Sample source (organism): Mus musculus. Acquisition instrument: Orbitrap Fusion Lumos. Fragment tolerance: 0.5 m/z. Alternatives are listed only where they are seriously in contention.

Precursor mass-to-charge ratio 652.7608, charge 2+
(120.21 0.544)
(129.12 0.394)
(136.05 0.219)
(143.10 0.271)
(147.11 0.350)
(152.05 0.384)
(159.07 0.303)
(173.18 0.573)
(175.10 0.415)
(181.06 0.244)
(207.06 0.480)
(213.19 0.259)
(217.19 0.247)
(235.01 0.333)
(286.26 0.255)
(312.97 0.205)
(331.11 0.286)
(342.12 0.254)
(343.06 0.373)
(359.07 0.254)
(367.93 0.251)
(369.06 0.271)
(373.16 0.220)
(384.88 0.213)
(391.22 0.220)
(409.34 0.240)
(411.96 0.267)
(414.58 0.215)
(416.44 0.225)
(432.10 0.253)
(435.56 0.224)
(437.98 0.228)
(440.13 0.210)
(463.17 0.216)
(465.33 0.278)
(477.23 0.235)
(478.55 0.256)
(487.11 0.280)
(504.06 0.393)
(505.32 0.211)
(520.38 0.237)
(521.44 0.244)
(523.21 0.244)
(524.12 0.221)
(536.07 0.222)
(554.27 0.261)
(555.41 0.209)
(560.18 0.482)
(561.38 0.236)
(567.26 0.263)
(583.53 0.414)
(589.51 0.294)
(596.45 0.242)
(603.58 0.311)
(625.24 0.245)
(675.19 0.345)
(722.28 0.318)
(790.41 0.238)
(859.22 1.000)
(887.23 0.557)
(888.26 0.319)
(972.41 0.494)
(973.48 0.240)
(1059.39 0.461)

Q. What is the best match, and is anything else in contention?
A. FSLS[+79.9663]DDQQER
Reliability: 98%
Not ruled out: -

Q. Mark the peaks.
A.
y7-H3PO4: 859.22
y8-H3PO4: 972.41
y4: 560.18
a2: 207.06
y9-H3PO4: 1059.39
y1: 175.10
y5: 675.19
b2: 235.01
p-H3PO4 2+: 603.58
a4: 487.11
y3: 432.10
y8-H3PO4 M+1: 973.48
y6: 790.41

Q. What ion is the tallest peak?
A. m/z 859.22, ion y7-H3PO4, the last 7 residues (SDDQQER), charge 1+ after loss of phosphoric acid.

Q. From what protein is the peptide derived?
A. Ankyrin repeat domain-containing protein 11 (Ankrd11, E9Q4F7), residues 835 to 844.

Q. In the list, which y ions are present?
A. y1, y3, y4, y5 and y6.

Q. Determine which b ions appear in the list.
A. b2.